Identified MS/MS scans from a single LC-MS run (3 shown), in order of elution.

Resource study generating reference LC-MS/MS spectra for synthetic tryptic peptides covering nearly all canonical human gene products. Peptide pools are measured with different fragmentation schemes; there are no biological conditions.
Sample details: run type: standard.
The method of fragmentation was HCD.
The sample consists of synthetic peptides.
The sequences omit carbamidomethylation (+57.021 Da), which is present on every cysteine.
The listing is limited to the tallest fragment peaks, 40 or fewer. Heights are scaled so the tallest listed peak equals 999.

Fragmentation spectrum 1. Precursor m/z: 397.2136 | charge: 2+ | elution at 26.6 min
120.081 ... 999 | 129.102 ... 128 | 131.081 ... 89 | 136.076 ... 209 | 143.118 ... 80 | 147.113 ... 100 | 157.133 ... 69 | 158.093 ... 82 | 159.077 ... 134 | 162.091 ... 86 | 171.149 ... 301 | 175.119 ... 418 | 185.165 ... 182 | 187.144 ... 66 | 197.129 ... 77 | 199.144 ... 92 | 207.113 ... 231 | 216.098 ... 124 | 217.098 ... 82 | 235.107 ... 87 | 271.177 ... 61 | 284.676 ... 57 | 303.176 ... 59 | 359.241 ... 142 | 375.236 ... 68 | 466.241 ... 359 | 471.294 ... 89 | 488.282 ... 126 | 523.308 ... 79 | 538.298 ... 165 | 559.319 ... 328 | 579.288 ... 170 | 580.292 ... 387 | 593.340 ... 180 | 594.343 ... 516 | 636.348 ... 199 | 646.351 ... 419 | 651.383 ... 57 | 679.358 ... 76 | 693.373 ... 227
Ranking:
* FSAEALR, 99%
Mass error: -0.4 ppm
Labelled peaks:
120.081	imm F
131.081	int. SA-CO
158.093	y1-NH3
159.077	int. SA
175.119	y1
207.113	a2
217.098	b2-H2O
235.107	b2
271.177	y2-NH3
359.241	y3
488.282	y4
559.319	y5
646.351	y6

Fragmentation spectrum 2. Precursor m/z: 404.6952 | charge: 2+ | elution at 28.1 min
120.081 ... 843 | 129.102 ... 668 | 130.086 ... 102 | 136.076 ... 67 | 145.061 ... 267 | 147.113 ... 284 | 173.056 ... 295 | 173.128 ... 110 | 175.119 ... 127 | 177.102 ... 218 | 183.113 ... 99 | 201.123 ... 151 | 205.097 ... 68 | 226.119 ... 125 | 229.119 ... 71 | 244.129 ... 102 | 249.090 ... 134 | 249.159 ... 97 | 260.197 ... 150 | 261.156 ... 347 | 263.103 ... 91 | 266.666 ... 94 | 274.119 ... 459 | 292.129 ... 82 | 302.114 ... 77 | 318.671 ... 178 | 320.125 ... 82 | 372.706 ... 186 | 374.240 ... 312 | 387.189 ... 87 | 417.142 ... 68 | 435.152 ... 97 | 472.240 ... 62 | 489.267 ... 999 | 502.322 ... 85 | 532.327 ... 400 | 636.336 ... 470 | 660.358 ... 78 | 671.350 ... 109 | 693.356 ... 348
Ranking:
* DGFDLNK, 99%
Mass error: -0.5 ppm
Labelled peaks:
120.081	imm F
129.102	y1-H2O
130.086	y1-NH3
145.061	a2
147.113	y1
173.056	b2
177.102	int. GF-CO
201.123	int. DL-CO
205.097	int. GF
229.119	int. DL
244.129	y2-NH3
261.156	y2
263.103	int. FD
292.129	a3
302.114	b3-H2O
318.671	y5²⁺
320.125	b3
374.240	y3
417.142	b4-H2O
435.152	b4
472.240	y4-NH3
489.267	y4
636.336	y5
693.356	y6

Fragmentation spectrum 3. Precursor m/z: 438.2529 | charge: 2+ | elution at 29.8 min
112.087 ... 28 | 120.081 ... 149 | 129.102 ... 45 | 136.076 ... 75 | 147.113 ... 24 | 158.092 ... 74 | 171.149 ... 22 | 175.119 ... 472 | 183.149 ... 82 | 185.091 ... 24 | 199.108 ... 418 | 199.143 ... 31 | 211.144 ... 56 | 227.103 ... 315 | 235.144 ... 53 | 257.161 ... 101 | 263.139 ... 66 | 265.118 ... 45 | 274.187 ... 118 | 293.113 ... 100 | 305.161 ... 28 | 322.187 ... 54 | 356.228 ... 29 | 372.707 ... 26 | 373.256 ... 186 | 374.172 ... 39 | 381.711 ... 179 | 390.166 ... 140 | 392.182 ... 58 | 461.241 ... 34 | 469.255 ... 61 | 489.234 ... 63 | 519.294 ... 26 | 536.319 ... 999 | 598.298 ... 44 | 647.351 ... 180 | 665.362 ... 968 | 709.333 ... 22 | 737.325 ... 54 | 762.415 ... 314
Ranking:
* LPEYVVR, 99%
Mass error: -0.0 ppm
Labelled peaks:
112.087	imm R-NH3
136.076	imm Y
158.092	y1-NH3
171.149	int. VV-CO
175.119	y1
183.149	a2
199.108	int. PE-CO
199.143	int. VV
211.144	b2
227.103	int. PE
235.144	int. YV-CO
257.161	y2-NH3
263.139	int. YV
265.118	int. EY-CO
274.187	y2
293.113	int. EY
356.228	y3-NH3
372.707	y6-H2O²⁺
373.256	y3
374.172	int. EYV-H2O
381.711	y6²⁺
390.166	int. PEY
392.182	int. EYV
489.234	int. PEYV
519.294	y4-NH3
536.319	y4
647.351	y5-H2O
665.362	y5
762.415	y6